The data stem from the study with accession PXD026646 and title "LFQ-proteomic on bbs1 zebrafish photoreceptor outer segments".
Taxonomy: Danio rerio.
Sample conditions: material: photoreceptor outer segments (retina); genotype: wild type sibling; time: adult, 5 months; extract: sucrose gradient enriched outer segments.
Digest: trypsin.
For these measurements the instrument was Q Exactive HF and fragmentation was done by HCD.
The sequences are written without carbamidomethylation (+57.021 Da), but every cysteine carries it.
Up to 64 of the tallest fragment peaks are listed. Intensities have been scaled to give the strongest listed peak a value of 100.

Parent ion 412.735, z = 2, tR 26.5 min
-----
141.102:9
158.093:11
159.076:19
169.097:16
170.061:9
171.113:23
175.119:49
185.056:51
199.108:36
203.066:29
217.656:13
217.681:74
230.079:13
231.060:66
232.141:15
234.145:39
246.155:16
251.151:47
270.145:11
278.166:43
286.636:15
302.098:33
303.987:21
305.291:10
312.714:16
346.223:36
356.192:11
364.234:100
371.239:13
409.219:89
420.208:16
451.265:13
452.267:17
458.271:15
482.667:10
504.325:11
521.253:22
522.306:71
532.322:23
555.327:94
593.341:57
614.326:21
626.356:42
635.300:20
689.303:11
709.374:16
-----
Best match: TPAPSVPR, confident
Chemical formula: C36H61N11O11
Calculated mass: 823.4552 Da
Explained intensity: 24%
Backbone bonds with an ion: 5 of 7
Source protein: Fatty acid synthase (fasn, A0AC58GYB1)
Protein positions: 415-422
Measured neutral mass: 823.455 Da
Order taken from the database: T1-P2, V6-P7
Matched peaks:
175.119,y1
371.239,y3
458.271,y4
555.327,y5
278.166,y5(2+)
626.356,y6
199.108,b2
270.145,b3
158.093,y1-NH3
171.113,a2
Further peaks fit a co-eluting peptide: DDALYAR, charge 2, m/z 412.20; its peaks: b2 231.060, y2 246.155, b3 302.098, y3 409.219, y4 522.306, y5 593.341